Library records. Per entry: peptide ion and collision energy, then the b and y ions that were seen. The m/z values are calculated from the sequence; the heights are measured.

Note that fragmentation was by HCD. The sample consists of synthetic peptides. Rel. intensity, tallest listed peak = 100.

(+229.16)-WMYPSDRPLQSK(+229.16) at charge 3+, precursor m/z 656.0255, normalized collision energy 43
m/z: 376.276; rel: 82; ann: y1
m/z: 401.255; rel: 3; ann: y5²⁺
m/z: 416.250; rel: 100; ann: b1
m/z: 463.308; rel: 59; ann: y2
m/z: 479.306; rel: 44; ann: y6²⁺
m/z: 536.819; rel: 5; ann: y7²⁺
m/z: 547.290; rel: 90; ann: b2
m/z: 591.366; rel: 38; ann: y3
m/z: 628.862; rel: 19; ann: y9²⁺
m/z: 704.450; rel: 14; ann: y4
m/z: 710.353; rel: 64; ann: b3
m/z: 752.384; rel: 3; ann: b10²⁺
m/z: 775.914; rel: 11; ann: y11²⁺
m/z: 801.503; rel: 52; ann: y5
m/z: 894.438; rel: 6; ann: b5
m/z: 1009.465; rel: 15; ann: b6
m/z: 1256.716; rel: 11; ann: y9

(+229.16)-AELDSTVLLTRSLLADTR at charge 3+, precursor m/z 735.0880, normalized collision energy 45
m/z: 175.119; rel: 21; ann: y1
m/z: 276.167; rel: 100; ann: y2
m/z: 288.161; rel: 1; ann: y5²⁺
m/z: 301.207; rel: 8; ann: b1
m/z: 391.194; rel: 1; ann: y3
m/z: 430.250; rel: 14; ann: b2
m/z: 462.231; rel: 1; ann: y4
m/z: 543.334; rel: 7; ann: b3
m/z: 575.315; rel: 2; ann: y5
m/z: 658.361; rel: 19; ann: b4
m/z: 688.399; rel: 1; ann: y6
m/z: 714.917; rel: 1; ann: b11²⁺
m/z: 745.393; rel: 9; ann: b5
m/z: 758.433; rel: 2; ann: b12²⁺
m/z: 773.452; rel: 2; ann: y14²⁺
m/z: 775.431; rel: 4; ann: y7
m/z: 846.441; rel: 14; ann: b6
m/z: 871.517; rel: 2; ann: b14²⁺
m/z: 945.509; rel: 8; ann: b7
m/z: 964.549; rel: 2; ann: b16²⁺
m/z: 1058.593; rel: 5; ann: b8
m/z: 1171.677; rel: 1; ann: b9

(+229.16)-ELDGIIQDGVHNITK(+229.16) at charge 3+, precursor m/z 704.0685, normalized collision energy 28
m/z: 421.258; rel: 100; ann: y5²⁺
m/z: 477.323; rel: 60; ann: y2
m/z: 499.303; rel: 80; ann: y7²⁺
m/z: 587.324; rel: 20; ann: b3
m/z: 590.407; rel: 40; ann: y3
m/z: 760.899; rel: 40; ann: b12²⁺
m/z: 762.441; rel: 20; ann: y12²⁺
m/z: 817.441; rel: 20; ann: b13²⁺
m/z: 1113.599; rel: 20; ann: b8

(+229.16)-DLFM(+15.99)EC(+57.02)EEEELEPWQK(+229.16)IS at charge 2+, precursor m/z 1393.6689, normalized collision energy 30
m/z: 345.197; rel: 25; ann: b1
m/z: 458.281; rel: 14; ann: b2
m/z: 576.392; rel: 20; ann: y3
m/z: 605.350; rel: 17; ann: b3
m/z: 704.450; rel: 13; ann: y4
m/z: 752.385; rel: 6; ann: b4
m/z: 881.428; rel: 9; ann: b5
m/z: 890.530; rel: 3; ann: y5
m/z: 987.582; rel: 100; ann: y6
m/z: 1041.458; rel: 5; ann: b6
m/z: 1116.625; rel: 22; ann: y7
m/z: 1170.501; rel: 8; ann: b7
m/z: 1229.709; rel: 13; ann: y8
m/z: 1284.606; rel: 36; ann: b16²⁺
m/z: 1299.543; rel: 7; ann: b8
m/z: 1341.148; rel: 54; ann: b17²⁺
m/z: 1358.752; rel: 9; ann: y9
m/z: 1428.586; rel: 8; ann: b9
m/z: 1487.794; rel: 5; ann: y10
m/z: 1557.629; rel: 9; ann: b10
m/z: 1616.837; rel: 5; ann: y11
m/z: 1670.713; rel: 8; ann: b11
m/z: 1799.755; rel: 22; ann: b12

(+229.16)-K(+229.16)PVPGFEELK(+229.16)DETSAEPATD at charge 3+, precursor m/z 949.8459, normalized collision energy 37
m/z: 134.045; rel: 9; ann: y1
m/z: 235.092; rel: 95; ann: y2
m/z: 294.218; rel: 23; ann: b1²⁺
m/z: 306.130; rel: 14; ann: y3
m/z: 342.744; rel: 10; ann: b2²⁺
m/z: 392.278; rel: 58; ann: b3²⁺
m/z: 403.182; rel: 72; ann: y4
m/z: 440.805; rel: 1; ann: b4²⁺
m/z: 469.315; rel: 13; ann: b5²⁺
m/z: 532.225; rel: 2; ann: y5
m/z: 542.850; rel: 9; ann: b6²⁺
m/z: 587.428; rel: 100; ann: b1
m/z: 607.371; rel: 13; ann: b7²⁺
m/z: 671.892; rel: 12; ann: b8²⁺
m/z: 684.481; rel: 8; ann: b2
m/z: 728.434; rel: 5; ann: b9²⁺
m/z: 783.549; rel: 30; ann: b3
m/z: 907.063; rel: 3; ann: b10²⁺
m/z: 937.624; rel: 2; ann: b5
m/z: 964.577; rel: 12; ann: b11²⁺
m/z: 1029.098; rel: 5; ann: b12²⁺
m/z: 1079.622; rel: 4; ann: b13²⁺
m/z: 1084.692; rel: 1; ann: b6
m/z: 1123.138; rel: 6; ann: b14²⁺
m/z: 1158.656; rel: 5; ann: b15²⁺
m/z: 1213.734; rel: 2; ann: b7
m/z: 1223.178; rel: 8; ann: b16²⁺

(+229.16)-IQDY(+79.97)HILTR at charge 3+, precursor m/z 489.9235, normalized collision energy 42
m/z: 175.119; rel: 67; ann: y1
m/z: 276.167; rel: 18; ann: y2
m/z: 320.200; rel: 14; ann: y5²⁺
m/z: 343.254; rel: 29; ann: b1
m/z: 389.251; rel: 62; ann: y3
m/z: 441.715; rel: 6; ann: y6²⁺
m/z: 471.313; rel: 18; ann: b2
m/z: 483.718; rel: 9; ann: b5²⁺
m/z: 502.335; rel: 67; ann: y4
m/z: 586.340; rel: 100; ann: b3
m/z: 639.394; rel: 13; ann: y5
m/z: 829.369; rel: 20; ann: b4
m/z: 997.450; rel: 2; ann: y7

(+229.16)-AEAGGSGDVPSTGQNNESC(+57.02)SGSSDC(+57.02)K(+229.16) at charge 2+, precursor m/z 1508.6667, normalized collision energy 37
m/z: 301.207; rel: 8; ann: b1
m/z: 376.276; rel: 9; ann: y1
m/z: 430.250; rel: 20; ann: b2
m/z: 501.287; rel: 11; ann: b3
m/z: 536.306; rel: 42; ann: y2
m/z: 558.308; rel: 7; ann: b4
m/z: 615.330; rel: 6; ann: b5
m/z: 651.333; rel: 5; ann: y3
m/z: 702.362; rel: 7; ann: b6
m/z: 738.365; rel: 6; ann: y4
m/z: 759.383; rel: 6; ann: b7
m/z: 825.397; rel: 5; ann: y5
m/z: 874.410; rel: 100; ann: b8
m/z: 882.419; rel: 10; ann: y6
m/z: 969.451; rel: 13; ann: y7
m/z: 973.479; rel: 32; ann: b9
m/z: 1022.431; rel: 4; ann: y17²⁺
m/z: 1129.482; rel: 7; ann: y8
m/z: 1157.564; rel: 4; ann: b11
m/z: 1216.514; rel: 11; ann: y9
m/z: 1258.611; rel: 2; ann: b12
m/z: 1345.556; rel: 3; ann: y10
m/z: 1443.691; rel: 3; ann: b14

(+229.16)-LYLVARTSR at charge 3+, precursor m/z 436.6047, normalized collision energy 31
m/z: 175.119; rel: 28; ann: y1
m/z: 260.154; rel: 3; ann: y4²⁺
m/z: 262.151; rel: 7; ann: y2
m/z: 295.672; rel: 5; ann: y5²⁺
m/z: 343.254; rel: 25; ann: b1
m/z: 345.206; rel: 4; ann: y6²⁺
m/z: 363.199; rel: 28; ann: y3
m/z: 401.748; rel: 5; ann: y7²⁺
m/z: 473.308; rel: 12; ann: b6²⁺
m/z: 483.280; rel: 30; ann: y8²⁺
m/z: 506.318; rel: 87; ann: b2
m/z: 519.300; rel: 1; ann: y4
m/z: 523.832; rel: 3; ann: b7²⁺
m/z: 567.348; rel: 20; ann: b8²⁺
m/z: 590.337; rel: 8; ann: y5
m/z: 619.402; rel: 100; ann: b3
m/z: 689.405; rel: 3; ann: y6
m/z: 718.470; rel: 22; ann: b4
m/z: 789.507; rel: 4; ann: b5
m/z: 802.489; rel: 2; ann: y7
m/z: 965.553; rel: 2; ann: y8

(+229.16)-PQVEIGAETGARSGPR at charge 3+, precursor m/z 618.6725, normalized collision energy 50
m/z: 175.119; rel: 69; ann: y1
m/z: 272.172; rel: 12; ann: y2
m/z: 322.185; rel: 1; ann: y6²⁺
m/z: 327.223; rel: 1; ann: b1
m/z: 329.193; rel: 13; ann: y3
m/z: 350.696; rel: 2; ann: y7²⁺
m/z: 401.220; rel: 8; ann: y8²⁺
m/z: 416.225; rel: 23; ann: y4
m/z: 455.282; rel: 100; ann: b2
m/z: 465.741; rel: 1; ann: y9²⁺
m/z: 501.260; rel: 1; ann: y10²⁺
m/z: 529.771; rel: 2; ann: y11²⁺
m/z: 554.350; rel: 50; ann: b3
m/z: 572.326; rel: 3; ann: y5
m/z: 586.313; rel: 5; ann: y12²⁺
m/z: 683.393; rel: 77; ann: b4
m/z: 700.385; rel: 4; ann: y7
m/z: 796.477; rel: 11; ann: b5
m/z: 801.433; rel: 4; ann: y8
m/z: 853.498; rel: 19; ann: b6
m/z: 924.535; rel: 4; ann: b7
m/z: 1001.512; rel: 3; ann: y10
m/z: 1053.578; rel: 1; ann: b8
m/z: 1058.534; rel: 3; ann: y11
m/z: 1171.618; rel: 3; ann: y12

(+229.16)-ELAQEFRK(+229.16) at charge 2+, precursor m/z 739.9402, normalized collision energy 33
m/z: 359.213; rel: 64; ann: b1
m/z: 376.276; rel: 100; ann: y1
m/z: 472.297; rel: 28; ann: b2
m/z: 543.334; rel: 28; ann: b3
m/z: 552.306; rel: 26; ann: b7²⁺
m/z: 560.837; rel: 78; ann: y7²⁺
m/z: 671.393; rel: 18; ann: b4
m/z: 679.445; rel: 74; ann: y3
m/z: 800.435; rel: 54; ann: b5
m/z: 808.488; rel: 9; ann: y4
m/z: 936.546; rel: 18; ann: y5
m/z: 1007.584; rel: 31; ann: y6
m/z: 1103.605; rel: 31; ann: b7
m/z: 1120.668; rel: 33; ann: y7

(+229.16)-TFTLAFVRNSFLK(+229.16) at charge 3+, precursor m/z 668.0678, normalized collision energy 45
m/z: 331.218; rel: 31; ann: b1
m/z: 376.276; rel: 100; ann: y1
m/z: 478.286; rel: 24; ann: b2
m/z: 489.360; rel: 32; ann: y2
m/z: 579.334; rel: 56; ann: b3
m/z: 636.428; rel: 11; ann: y3
m/z: 692.418; rel: 47; ann: b4
m/z: 723.460; rel: 13; ann: y4
m/z: 763.455; rel: 64; ann: b5
m/z: 836.493; rel: 3; ann: y12²⁺
m/z: 837.503; rel: 17; ann: y5
m/z: 910.524; rel: 20; ann: b6
m/z: 1009.592; rel: 9; ann: b7